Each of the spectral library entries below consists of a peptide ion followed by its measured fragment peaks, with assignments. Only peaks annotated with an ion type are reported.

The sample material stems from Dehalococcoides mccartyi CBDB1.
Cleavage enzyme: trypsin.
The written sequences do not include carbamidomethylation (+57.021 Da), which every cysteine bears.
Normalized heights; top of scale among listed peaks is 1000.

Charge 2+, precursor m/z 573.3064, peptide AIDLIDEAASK
147.113 = 22 y(1) / 157.134 = 667 a(2) / 185.129 = 163 b(2) / 201.124 = 100 int ID-CO / 229.118 = 52 int ID / 234.145 = 67 y(2) /
300.156 = 399 b(3) / 305.182 = 42 y(3) / 316.114 = 23 int DEA / 342.202 = 30 int IDL / 376.219 = 52 y(4) / 385.245 = 76 a(4) /
413.240 = 105 b(4) / 505.262 = 84 y(5) / 620.289 = 370 y(6) / 733.373 = 419 y(7) / 846.459 = 199 y(8) / 943.470 = 35 y(9)-H2O /
961.485 = 1000 y(9)
P(correct): 99%

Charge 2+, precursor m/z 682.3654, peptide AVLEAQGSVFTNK
129.102 = 34 y(1)-H2O / 143.118 = 411 a(2) / 171.113 = 313 b(2) / 200.103 = 33 int AQ / 213.160 = 25 int VL / 215.139 = 142 int LE-CO /
243.134 = 356 int LE / 261.156 = 107 y(2) / 284.197 = 266 b(3) / 314.171 = 167 int LEA / 345.177 = 26 y(3)-NH3 / 362.204 = 190 y(3) /
385.245 = 89 a(4) / 413.239 = 193 b(4) / 442.230 = 45 int LEAQ / 456.282 = 47 a(5) / 467.741 = 24 y(9)-NH3++ / 476.249 = 45 y(9)++ /
484.276 = 114 b(5) / 509.272 = 286 y(4) / 588.306 = 58 y(11)-H2O++ / 597.313 = 123 y(11)++ / 608.340 = 80 y(5) / 612.335 = 52 b(6) /
695.374 = 127 y(6) / 734.384 = 26 y(7)-H2O / 752.395 = 767 y(7) / 837.447 = 28 b(9)-H2O / 862.444 = 65 y(8)-H2O / 863.428 = 227 y(8)-NH3 /
880.454 = 452 y(8) / 934.468 = 48 y(9)-NH3 / 951.491 = 1000 y(9) / 1062.524 = 106 y(10)-H2O / 1080.534 = 667 y(10) / 1176.591 = 30 y(11)-NH3 /
1193.616 = 449 y(11)
P(correct): 99%